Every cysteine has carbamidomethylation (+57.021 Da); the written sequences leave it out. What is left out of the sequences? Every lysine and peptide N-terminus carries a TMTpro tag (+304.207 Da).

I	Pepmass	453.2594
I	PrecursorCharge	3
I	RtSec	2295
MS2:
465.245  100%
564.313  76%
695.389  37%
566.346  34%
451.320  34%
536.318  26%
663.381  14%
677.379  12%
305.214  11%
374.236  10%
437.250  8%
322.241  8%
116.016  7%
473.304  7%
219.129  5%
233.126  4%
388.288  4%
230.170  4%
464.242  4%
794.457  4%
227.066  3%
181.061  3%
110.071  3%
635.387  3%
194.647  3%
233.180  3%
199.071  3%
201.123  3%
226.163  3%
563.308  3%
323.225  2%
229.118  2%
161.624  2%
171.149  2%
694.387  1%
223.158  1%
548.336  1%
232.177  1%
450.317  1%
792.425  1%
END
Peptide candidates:
- MAGVEDK | 0.98
PTMs: only the fixed ones
Formula: C46[13C]14H102N10[15N]4O18S
Theoretical neutral mass: 1356.7568 Da
Explained intensity: 57%
Bonds covered: 4 of 6
Precursor neutral mass: 1356.756 Da
Peak labels: internal-VE-28 201.12; y1^2+ 226.16; internal-VE 229.12; intact tag 305.21; y1 451.32; a3 536.32; y2-18 548.34; b3 564.31; y2 566.35; a4 635.39; b4 663.38; y3-18 677.38; y3 695.39; b5 792.43; y4 794.46

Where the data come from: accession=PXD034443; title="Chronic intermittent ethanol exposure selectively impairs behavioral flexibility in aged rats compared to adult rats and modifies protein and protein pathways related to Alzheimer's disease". Sample species: Rattus norvegicus. Recorded for this sample: material: hippocampus; time: aged (70 weeks old at start); tmt mix: ethanol gavage and water gavage rats; fraction: 21. Digestion: trypsin. These spectra were measured on Q Exactive HF.